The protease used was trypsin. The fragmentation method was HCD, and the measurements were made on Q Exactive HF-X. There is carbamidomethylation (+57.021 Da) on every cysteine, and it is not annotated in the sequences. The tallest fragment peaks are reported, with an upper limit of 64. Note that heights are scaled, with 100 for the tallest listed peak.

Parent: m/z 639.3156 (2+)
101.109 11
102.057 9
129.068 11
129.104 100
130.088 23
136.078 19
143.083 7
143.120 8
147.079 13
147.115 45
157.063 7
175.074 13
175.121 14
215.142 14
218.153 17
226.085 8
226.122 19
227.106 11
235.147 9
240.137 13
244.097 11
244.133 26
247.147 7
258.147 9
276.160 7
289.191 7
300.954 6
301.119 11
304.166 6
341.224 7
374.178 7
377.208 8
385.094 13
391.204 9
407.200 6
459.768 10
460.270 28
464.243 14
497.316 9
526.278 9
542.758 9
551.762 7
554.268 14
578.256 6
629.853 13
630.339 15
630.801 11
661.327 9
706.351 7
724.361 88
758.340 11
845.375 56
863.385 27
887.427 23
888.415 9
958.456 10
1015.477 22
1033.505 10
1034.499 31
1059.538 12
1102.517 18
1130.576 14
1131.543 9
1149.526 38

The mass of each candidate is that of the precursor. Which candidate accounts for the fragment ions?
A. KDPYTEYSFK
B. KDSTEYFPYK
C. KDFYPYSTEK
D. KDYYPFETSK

Answer: C

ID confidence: 0.99
Peak annotations:
a1 101.109
immonium E 102.057
y1-H2O 129.104
y1-NH3 130.088
immonium Y 136.078
y1 147.115
b2-H2O 226.122
b2-NH3 227.106
b2 244.133
y2-H2O 258.147
y2 276.160
b3-NH3 374.178
y3 377.208
b3 391.204
y4 464.243
b4 554.268
int(PYSTE) 578.256
parent-NH3++ 630.801
y6-H2O 706.351
y6 724.361
y7 887.427
y8 1034.499
y9 1149.526